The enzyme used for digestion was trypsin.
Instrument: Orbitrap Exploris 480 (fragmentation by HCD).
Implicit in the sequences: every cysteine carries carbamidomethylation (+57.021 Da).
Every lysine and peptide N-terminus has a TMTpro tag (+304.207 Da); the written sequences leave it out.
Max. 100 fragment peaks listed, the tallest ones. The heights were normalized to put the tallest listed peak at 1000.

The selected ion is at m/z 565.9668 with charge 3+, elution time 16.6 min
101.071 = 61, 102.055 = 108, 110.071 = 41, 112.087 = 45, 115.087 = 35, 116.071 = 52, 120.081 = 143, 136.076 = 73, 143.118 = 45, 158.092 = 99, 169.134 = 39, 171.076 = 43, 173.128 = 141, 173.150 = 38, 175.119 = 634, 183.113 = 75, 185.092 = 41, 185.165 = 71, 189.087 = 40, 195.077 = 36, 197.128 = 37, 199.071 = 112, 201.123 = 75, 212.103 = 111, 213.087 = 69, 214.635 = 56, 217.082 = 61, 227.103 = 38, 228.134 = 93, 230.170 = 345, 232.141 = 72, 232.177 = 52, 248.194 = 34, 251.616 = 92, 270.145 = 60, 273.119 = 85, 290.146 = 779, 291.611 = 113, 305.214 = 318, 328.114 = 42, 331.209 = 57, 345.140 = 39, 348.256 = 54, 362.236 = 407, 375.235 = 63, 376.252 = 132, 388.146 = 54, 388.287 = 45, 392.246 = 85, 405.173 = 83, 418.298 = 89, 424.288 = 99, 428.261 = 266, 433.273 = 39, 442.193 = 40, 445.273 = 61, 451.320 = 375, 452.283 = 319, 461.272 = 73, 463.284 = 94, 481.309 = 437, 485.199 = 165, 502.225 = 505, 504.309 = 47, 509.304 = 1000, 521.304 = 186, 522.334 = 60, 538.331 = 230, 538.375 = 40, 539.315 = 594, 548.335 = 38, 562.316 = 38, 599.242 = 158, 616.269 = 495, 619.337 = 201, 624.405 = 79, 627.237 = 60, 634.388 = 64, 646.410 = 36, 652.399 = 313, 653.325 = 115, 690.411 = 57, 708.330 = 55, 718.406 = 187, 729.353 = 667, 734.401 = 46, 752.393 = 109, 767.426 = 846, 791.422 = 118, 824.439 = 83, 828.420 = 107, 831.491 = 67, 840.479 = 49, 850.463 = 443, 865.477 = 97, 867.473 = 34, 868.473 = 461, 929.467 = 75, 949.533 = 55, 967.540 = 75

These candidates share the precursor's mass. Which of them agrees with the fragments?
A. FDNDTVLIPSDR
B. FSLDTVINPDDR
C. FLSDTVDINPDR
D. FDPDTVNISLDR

B fits best. The b and y ion matches total 3 for A, 15 for B, 10 for C and 3 for D.

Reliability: 0.99
Ions assigned:
immonium R-NH3: 112.087
immonium F: 120.081
y1-NH3: 158.092
int. SL-CO: 173.128
y1: 175.119
int. SL-H2O: 183.113
int. PD-CO: 185.092
int. DT-CO: 189.087
int. DT-H2O: 199.071
int. SL: 201.123
int. NP: 212.103
int. PD: 213.087
int. DT: 217.082
int. IN: 228.134
y4^2: 251.616
y2-NH3: 273.119
y2: 290.146
tag ion: 305.214
int. PDD: 328.114
y3-NH3: 388.146
y3: 405.173
a1: 424.288
b1: 452.283
y4-NH3: 485.199
y4: 502.225
b2-H2O: 521.304
b2: 539.315
y5-NH3: 599.242
y5: 616.269
a3: 624.405
b3-H2O: 634.388
b3: 652.399
y6: 729.353
b4: 767.426
y7: 828.420
a5: 840.479
b5-H2O: 850.463
b5: 868.473
y8: 929.467
b6-H2O: 949.533
b6: 967.540